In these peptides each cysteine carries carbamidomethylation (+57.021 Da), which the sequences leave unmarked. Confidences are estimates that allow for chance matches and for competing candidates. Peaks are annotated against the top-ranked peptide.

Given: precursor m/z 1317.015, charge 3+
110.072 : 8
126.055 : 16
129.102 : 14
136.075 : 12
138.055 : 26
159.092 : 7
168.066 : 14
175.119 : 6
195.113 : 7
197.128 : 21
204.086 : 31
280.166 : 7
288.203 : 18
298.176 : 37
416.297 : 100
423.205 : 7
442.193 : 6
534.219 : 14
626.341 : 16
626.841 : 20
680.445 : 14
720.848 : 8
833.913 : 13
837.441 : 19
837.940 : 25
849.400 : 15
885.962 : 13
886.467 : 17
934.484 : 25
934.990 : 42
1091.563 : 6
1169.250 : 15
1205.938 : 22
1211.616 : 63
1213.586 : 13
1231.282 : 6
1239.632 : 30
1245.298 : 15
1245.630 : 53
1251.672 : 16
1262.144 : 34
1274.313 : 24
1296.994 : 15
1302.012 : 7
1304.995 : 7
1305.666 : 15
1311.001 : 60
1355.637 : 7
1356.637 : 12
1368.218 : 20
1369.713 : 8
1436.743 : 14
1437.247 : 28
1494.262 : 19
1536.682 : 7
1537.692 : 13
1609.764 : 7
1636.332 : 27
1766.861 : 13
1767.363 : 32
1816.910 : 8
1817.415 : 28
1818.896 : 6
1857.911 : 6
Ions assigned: y3 (416.297), y23²⁺ (1262.144), y25²⁺ (1368.218), y26²⁺ (1436.743), y30²⁺ (1636.332), y33²⁺ (1816.910), y33³⁺ (1211.616), y34³⁺ (1245.298), b8 (849.400), b11 (1213.586), b33²⁺ (1766.861), y1-H2O (129.102), y15-NH3²⁺ (886.467), b2-H2O (197.128), b3-H2O (298.176), prec-NH3³⁺ (1311.001), int PTYGD (534.219), imm(H) (110.072), imm(Y) (136.075), y34³⁺ M+1 (1245.630), y26²⁺ M+1 (1437.247), b33²⁺ M+1 (1767.363), y33²⁺ M+1 (1817.415)
Ranking:
1) LTTPTYGDLNHLVSATMSGVTTCLRFPGQLNADLRK picked at isotope +1, 60%
Neutral mass: 3948.023 Da (M+1 peak)

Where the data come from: Species of origin: Homo sapiens. The peptides result from digestion with trypsin. Acquired with HCD fragmentation.